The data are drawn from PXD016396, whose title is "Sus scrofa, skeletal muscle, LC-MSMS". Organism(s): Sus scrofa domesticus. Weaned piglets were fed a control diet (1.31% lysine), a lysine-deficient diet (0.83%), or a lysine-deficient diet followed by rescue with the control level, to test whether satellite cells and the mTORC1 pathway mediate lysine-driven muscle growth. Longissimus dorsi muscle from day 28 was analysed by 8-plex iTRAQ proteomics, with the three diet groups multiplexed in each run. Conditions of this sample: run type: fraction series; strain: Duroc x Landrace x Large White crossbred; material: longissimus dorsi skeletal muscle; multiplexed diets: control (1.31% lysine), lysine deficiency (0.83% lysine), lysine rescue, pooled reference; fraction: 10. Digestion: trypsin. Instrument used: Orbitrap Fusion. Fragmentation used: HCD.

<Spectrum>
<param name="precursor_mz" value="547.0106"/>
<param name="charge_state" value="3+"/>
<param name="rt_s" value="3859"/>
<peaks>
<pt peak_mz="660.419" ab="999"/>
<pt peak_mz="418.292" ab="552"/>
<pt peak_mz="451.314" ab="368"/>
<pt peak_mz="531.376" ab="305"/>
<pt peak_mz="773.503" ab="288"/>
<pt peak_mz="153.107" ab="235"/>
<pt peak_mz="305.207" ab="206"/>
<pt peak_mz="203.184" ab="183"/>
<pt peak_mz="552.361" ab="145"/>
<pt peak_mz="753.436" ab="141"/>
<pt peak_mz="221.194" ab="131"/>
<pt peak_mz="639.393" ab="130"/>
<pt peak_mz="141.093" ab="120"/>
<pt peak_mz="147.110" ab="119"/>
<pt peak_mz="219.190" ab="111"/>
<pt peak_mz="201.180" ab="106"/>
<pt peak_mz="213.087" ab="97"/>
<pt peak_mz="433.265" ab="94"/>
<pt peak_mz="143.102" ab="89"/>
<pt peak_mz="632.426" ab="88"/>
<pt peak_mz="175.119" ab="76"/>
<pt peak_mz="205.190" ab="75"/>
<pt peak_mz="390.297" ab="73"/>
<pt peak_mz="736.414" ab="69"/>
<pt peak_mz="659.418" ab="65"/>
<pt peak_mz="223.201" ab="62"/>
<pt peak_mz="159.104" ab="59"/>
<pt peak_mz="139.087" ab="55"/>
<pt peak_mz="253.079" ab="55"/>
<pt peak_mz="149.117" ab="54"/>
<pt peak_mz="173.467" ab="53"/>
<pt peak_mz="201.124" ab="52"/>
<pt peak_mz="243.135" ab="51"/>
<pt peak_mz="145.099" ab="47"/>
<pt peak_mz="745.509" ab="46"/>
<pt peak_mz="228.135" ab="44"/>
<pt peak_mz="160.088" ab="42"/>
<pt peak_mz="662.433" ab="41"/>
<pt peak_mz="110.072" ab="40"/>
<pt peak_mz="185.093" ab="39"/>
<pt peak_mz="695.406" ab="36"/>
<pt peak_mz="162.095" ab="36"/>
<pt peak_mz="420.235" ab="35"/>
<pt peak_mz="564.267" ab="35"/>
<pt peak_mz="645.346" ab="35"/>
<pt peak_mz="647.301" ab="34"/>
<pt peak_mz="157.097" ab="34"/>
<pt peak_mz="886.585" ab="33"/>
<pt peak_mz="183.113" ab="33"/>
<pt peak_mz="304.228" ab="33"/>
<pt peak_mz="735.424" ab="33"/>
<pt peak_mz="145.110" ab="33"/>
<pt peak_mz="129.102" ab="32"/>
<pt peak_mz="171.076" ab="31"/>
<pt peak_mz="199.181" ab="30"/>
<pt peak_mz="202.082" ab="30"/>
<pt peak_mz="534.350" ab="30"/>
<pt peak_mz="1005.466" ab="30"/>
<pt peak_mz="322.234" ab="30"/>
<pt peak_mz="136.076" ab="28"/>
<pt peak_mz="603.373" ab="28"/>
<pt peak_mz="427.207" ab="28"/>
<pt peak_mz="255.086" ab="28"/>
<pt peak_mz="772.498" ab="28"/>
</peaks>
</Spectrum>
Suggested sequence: [+304.2054]-ILEILNSTK[+304.2054]
Probability correct: 99%
Alternative assignments: none found
Modified residues: an iTRAQ 8-plex tag on the N-terminus and an iTRAQ 8-plex tag on K9; Elemental formula: C60[13C]14H131N17[15N]2O21; Precursor mass error: -4.7 ppm; Matched intensity: 56%; Observed mass: 1638.010 Da; Cleavage: one end was not made by the enzyme
Fragment matches: 451.314 -> y1; 552.361 -> y2; 639.393 -> y3; 753.436 -> y4; 418.292 -> b1; 531.376 -> b2; 660.419 -> b3; 773.503 -> b4; 886.585 -> b5; 534.350 -> y2-H2O; 735.424 -> y4-H2O; 736.414 -> y4-NH3; 390.297 -> a1; 632.426 -> a3; 745.509 -> a4; 202.082 -> internal NS; 305.207 -> tag ion